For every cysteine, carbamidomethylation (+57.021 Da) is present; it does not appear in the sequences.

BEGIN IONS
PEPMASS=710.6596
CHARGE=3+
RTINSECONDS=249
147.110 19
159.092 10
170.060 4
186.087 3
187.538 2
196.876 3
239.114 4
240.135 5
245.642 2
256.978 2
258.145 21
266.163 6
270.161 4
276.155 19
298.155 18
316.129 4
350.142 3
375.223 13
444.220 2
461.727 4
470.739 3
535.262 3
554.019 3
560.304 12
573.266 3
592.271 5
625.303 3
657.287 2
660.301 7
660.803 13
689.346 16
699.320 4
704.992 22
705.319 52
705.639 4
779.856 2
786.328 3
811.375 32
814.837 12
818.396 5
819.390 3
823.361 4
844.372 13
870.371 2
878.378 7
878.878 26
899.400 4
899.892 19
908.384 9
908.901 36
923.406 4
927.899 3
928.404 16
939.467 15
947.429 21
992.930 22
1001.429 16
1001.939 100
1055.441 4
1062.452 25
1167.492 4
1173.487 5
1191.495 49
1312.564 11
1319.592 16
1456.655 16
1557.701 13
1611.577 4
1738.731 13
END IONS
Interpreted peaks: 147.110 (y1 +K); 276.155 (y2 +E); 375.223 (y3 +V); 560.304 (y5 +GQ); 689.346 (y6 +E); 818.396 (y7 +E); 947.429 (y8 +E); 1062.452 (y9 +D); 1191.495 (y10 +E); 1319.592 (y11 +K); 660.301 (y11²⁺); 1456.655 (y12 +H); 1557.701 (y13 +T); 908.384 (y15²⁺ +EE); 1001.429 (y16²⁺ +W); 444.220 (b3 +KWE); 573.266 (b4 +E); 811.375 (b6 +TH); 939.467 (b7 +K); 592.271 (b9²⁺ +ED); 1312.564 (b10 +E); 878.378 (b14²⁺); 927.899 (b15²⁺ +V); 258.145 (y2-H2O); 1173.487 (y10-H2O); 899.400 (y15-H2O²⁺); 899.892 (y15-NH3²⁺); 992.930 (y16-NH3²⁺); 298.155 (b2-NH3); 657.287 (b5-NH3); 461.727 (b7-NH3²⁺); 1738.731 (b14-NH3); 704.992 (precursor-NH3³⁺); 186.087 (internal GQ); 239.114 (internal TH); 266.163 (internal HK); 316.129 (internal WE); 159.092 (imm(W))
What it could be:
1. KWEETHKEDEEEGQVEK, 0.99
Modified residues: none | Monoisotopic mass: 2128.9549 Da | Error: +1.0 ppm | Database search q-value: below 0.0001 | Source protein: Uncharacterized protein (SMACR_09191, A0A8S8ZWD1) | Protein positions: 120-136 | Taxon: Sordaria macrospora | Measured neutral mass: 2128.957 Da | Order not shown by the fragments: G13-Q14

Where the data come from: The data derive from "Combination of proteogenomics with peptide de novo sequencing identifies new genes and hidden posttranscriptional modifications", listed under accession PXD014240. The sample analysed here came from Sordaria macrospora. Mycelium ground in liquid nitrogen, buffer extraction, ethanol precipitation, trypsin or GluC digestion; fractionated peptides on Ultimate 3000 nanoLC with Q Exactive HF, or unfractionated on Orbitrap Fusion Lumos for label-free quantification and PRM; PEAKS searches. Sample conditions: strain: R19027 (wild type); genotype: wild type; genome: PRJNA391581; material: mycelium; time: 7 days; medium: BMM liquid medium; method: trypsin digestion, pH 8. The proteins underwent trypsin digestion.